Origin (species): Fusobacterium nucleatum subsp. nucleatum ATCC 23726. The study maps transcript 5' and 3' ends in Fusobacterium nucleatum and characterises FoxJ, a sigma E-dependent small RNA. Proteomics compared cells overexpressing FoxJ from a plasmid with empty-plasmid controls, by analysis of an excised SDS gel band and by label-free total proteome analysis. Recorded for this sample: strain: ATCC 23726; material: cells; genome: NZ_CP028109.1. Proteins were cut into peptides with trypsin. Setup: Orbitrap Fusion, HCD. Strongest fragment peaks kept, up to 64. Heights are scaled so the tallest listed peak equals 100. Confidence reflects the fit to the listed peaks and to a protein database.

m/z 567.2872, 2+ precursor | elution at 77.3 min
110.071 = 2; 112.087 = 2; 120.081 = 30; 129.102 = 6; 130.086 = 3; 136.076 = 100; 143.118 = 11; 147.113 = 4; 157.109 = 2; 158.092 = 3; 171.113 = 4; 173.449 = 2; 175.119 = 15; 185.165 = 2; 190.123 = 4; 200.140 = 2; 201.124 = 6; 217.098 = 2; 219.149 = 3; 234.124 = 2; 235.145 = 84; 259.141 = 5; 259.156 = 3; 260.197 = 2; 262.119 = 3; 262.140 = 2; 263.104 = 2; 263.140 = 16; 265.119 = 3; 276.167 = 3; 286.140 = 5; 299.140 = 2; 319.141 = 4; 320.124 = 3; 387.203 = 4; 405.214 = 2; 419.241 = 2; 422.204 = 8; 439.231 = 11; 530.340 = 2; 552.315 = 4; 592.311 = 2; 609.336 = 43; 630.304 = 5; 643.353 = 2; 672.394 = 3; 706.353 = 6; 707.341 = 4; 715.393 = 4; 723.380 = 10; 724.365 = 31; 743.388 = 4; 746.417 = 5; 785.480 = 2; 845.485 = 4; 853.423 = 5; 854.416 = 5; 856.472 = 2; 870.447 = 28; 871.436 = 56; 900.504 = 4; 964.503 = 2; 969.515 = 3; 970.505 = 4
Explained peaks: {"y1": 175.12, "y2": 276.17, "y3": 439.23, "y4": 552.32, "y5": 609.34, "y6": 724.37, "y7": 871.44, "y8": 970.51, "b2": 263.14, "y1-H2O": 157.11, "y1-NH3": 158.09, "y2-NH3": 259.14, "y3-NH3": 422.20, "y5-NH3": 592.31, "y6-H2O": 706.35, "y6-NH3": 707.34, "y7-H2O": 853.42, "a2": 235.15, "internal GI-CO": 143.12, "internal GI": 171.11, "internal FN[+0.9840]": 263.10, "internal YT": 265.12, "internal N[+0.9840]GI": 286.14, "internal FN[+0.9840]G": 320.12, "imm. R-NH3": 112.09, "imm. F": 120.08, "imm. Y": 136.08}
Sequences that fit: {"YVFN[+0.9840]GIYTR": "99%"}
Mods: deamidation on N4; Intensity explained: 76%; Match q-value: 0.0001; Species: Fusobacterium nucleatum; Measured neutral mass: 1132.560 Da; Stretches of unproven order: none